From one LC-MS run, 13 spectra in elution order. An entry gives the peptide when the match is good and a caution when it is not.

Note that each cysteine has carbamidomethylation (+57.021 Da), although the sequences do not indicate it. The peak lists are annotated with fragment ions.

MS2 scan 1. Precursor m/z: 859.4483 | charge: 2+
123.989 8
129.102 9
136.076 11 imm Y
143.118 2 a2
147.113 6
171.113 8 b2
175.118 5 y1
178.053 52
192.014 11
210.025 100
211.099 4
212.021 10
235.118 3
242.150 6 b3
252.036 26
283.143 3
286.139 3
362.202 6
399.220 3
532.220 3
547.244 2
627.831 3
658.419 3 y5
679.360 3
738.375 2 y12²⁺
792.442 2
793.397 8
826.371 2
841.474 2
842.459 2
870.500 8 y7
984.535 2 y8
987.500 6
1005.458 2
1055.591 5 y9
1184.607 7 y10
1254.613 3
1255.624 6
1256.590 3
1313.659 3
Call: VAAYQEANPDKEIIR selected as M+1
How sure: good, 95%

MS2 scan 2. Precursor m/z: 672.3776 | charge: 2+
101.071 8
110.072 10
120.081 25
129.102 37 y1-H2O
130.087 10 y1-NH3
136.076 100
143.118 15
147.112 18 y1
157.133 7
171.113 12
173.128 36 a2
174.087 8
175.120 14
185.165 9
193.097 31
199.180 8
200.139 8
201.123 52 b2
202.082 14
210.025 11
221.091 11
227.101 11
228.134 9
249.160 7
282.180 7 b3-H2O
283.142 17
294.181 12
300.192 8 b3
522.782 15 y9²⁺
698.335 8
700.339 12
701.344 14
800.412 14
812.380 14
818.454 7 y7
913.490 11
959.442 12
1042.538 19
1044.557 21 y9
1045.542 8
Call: TVVPEINITETK
How sure: fair, 70%

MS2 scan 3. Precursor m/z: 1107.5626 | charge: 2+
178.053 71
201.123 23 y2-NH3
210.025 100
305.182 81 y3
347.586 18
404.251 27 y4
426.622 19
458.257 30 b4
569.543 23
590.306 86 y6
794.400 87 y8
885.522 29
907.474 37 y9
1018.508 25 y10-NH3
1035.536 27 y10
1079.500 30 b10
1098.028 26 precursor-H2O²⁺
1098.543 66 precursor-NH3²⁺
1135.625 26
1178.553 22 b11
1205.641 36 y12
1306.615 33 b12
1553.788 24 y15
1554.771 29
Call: KTVESDGYQAVQLGFGEVSAK selected as M+1
How sure: firm, 99%

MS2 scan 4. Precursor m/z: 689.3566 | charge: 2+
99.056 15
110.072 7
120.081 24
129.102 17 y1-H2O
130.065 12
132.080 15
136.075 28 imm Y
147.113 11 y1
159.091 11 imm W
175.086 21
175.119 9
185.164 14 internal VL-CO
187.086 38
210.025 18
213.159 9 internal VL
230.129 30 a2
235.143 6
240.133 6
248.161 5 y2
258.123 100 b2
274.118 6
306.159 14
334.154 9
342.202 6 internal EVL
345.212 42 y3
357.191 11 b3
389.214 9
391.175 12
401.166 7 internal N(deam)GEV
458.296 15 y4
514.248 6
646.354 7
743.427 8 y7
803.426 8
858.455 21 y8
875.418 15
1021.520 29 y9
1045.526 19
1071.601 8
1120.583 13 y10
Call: AWVYN(deam)GEVLPTK
How sure: firm, 99%

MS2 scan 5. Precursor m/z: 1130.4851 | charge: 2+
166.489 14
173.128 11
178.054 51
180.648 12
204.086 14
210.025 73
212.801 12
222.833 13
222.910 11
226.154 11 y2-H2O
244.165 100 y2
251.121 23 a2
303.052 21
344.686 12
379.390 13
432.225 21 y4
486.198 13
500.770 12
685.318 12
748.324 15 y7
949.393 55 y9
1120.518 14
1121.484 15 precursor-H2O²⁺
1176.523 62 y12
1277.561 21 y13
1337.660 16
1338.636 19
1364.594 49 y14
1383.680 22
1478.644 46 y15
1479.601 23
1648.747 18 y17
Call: MFSDMGLNSTGGLSNNSN(deam)GMPK
How sure: fair, 80%
Alternative assignments: MFSDMGLNSTGGLSNN(deam)SNGMPK - speculative, 10%
The peaks do not settle the modification site.

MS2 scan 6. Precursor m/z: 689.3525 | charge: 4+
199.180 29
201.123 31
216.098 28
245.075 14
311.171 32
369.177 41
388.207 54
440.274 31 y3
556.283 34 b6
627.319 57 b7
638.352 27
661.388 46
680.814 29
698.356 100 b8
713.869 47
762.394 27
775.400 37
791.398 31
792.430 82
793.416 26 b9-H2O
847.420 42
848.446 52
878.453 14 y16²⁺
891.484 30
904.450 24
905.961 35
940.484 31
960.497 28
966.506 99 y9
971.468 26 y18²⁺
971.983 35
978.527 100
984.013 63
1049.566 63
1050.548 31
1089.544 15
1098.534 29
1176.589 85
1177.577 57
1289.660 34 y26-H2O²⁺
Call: RAADAAAAIGEGLQAFCIPGSVADHRK selected as M+2
How sure: good, 85%
Alternative assignments: RAADAAAAIGEGLQ(deam)AFCIPGSVADHRK selected as M+1 - speculative, 5%
A deamidated peptide is hard to tell from a heavier isotope of the unmodified one.

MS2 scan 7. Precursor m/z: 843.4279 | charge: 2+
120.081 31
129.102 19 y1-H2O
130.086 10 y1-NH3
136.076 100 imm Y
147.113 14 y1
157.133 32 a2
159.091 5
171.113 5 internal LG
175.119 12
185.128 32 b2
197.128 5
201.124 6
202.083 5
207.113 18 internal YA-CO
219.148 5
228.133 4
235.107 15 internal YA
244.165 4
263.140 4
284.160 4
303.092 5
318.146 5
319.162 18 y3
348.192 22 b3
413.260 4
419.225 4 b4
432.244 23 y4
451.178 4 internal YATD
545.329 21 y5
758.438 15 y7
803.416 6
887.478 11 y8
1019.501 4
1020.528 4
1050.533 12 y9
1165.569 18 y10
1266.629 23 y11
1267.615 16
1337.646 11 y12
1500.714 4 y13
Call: AIYATDYENVILGDK selected as M+1
How sure: firm, 99%

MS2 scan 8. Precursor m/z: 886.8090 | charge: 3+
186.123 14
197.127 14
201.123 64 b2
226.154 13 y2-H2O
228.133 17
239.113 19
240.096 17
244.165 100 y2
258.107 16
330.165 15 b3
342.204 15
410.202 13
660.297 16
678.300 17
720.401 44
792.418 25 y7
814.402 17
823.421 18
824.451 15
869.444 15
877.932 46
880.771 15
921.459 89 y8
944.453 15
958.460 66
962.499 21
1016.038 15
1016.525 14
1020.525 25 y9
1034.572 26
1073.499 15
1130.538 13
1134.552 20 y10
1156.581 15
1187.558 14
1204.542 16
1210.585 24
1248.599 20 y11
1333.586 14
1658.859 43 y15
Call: TVEKGLWGKPTVLNNVETYANVPK selected as M+1
How sure: fair, 70%
Alternative assignments: TVEKGLWGKPTVLN(deam)NVETYANVPK - speculative, 15%
A deamidated peptide is hard to tell from a heavier isotope of the unmodified one.

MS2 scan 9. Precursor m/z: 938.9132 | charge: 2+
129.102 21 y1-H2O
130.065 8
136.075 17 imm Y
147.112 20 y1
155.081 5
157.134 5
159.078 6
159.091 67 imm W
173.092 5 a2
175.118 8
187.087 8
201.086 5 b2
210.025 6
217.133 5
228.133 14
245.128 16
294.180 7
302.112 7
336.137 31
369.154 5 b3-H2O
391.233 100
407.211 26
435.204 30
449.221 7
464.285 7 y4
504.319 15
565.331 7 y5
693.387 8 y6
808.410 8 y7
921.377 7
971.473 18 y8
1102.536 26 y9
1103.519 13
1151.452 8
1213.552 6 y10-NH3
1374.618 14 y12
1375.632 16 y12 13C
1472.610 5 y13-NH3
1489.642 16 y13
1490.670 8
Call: EAWDGSQMYDQTGFLK selected as M+1
How sure: firm, 99%

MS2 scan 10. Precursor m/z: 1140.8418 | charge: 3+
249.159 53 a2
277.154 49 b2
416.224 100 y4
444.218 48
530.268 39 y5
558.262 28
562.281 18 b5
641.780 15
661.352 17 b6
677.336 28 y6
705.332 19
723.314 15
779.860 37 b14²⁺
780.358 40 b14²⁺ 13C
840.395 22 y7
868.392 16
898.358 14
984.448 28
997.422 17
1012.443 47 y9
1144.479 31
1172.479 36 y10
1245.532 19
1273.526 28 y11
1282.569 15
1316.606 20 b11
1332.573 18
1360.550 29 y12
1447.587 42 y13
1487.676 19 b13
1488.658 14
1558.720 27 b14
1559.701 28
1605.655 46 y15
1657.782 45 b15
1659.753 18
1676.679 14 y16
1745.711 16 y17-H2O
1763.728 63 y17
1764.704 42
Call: IYVDAVINHMCGNAVSAGTSSTCGS(fo)YFNPGSR
How sure: speculative, 35%
Alternative assignments: IYVDAVINHMCGNAVSAGTSSTCGSYFNPGS(fo)R - speculative, 35%; IYVDAVINHMCGNAVSAGTSST(fo)CGSYFNPGSR - speculative, 5%; IYVDAVINHMCGNAVSAGTSS(fo)TCGSYFNPGSR - speculative, 5%
The peaks do not settle the modification site.

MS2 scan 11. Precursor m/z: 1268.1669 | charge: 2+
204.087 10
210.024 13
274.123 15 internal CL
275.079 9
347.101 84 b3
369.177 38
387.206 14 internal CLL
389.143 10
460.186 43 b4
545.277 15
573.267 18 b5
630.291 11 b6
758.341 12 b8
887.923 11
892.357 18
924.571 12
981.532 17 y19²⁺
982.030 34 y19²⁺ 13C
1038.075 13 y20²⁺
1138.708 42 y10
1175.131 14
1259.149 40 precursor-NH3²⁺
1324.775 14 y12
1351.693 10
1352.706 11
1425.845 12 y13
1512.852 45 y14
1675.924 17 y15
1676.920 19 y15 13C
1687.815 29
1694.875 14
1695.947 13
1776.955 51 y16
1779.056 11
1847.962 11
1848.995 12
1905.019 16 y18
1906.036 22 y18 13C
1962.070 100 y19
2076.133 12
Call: ADCLLGGATYSTADTIRPALQLVK selected as M+1
How sure: good, 90%

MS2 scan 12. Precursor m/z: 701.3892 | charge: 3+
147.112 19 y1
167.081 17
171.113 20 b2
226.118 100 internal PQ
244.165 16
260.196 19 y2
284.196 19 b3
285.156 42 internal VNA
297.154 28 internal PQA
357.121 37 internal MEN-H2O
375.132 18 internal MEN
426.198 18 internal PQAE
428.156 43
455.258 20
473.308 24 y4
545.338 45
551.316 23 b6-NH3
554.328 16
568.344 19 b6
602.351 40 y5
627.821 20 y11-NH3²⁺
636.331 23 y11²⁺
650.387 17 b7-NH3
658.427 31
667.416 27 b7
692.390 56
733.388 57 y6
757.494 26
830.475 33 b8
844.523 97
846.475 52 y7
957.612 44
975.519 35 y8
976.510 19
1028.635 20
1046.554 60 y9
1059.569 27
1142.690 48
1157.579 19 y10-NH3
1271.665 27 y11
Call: IGLVNAVYPQAELMENVLK selected as M+1
How sure: firm, 99%

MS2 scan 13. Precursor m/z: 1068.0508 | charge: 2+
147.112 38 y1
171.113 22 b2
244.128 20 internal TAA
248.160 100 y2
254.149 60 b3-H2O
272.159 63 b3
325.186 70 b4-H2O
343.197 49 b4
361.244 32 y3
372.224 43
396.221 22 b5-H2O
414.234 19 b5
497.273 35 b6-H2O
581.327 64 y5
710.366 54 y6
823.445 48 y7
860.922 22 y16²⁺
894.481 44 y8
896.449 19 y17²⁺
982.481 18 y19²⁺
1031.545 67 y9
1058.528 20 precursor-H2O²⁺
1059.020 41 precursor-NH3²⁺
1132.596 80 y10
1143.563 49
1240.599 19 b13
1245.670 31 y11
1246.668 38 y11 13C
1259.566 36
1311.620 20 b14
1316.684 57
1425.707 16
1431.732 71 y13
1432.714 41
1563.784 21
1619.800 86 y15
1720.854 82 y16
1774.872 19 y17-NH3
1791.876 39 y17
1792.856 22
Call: GLTAATGMDALTHAIEGYITK selected as M+1
How sure: firm, 99%

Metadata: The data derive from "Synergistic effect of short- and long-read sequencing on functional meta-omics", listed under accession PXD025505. The study compares short-read, long-read and hybrid metagenomic assemblies for gene and protein prediction. For one human fecal sample from a healthy volunteer, metatranscriptomic and metaproteomic data were used to check the metagenome-based protein predictions. The single metaproteomic run is searched against the predicted protein databases. Proteins co-extracted from frozen feces (Qiagen AllPrep, APP buffer precipitation); 1 µg run into one SDS gel band, in-gel reduction, alkylation and trypsin digestion; nanoLC-MS/MS with a 120 min gradient on a Q Exactive HF, data-dependent top-10. Recorded for this sample: organism: human gut metagenome; material: feces; clinical group: healthy; extract: protein fraction from sequential DNA/RNA/protein extraction, in-gel tryptic digest. The digest was prepared with trypsin. The experiment used Q Exactive HF as its mass spectrometer.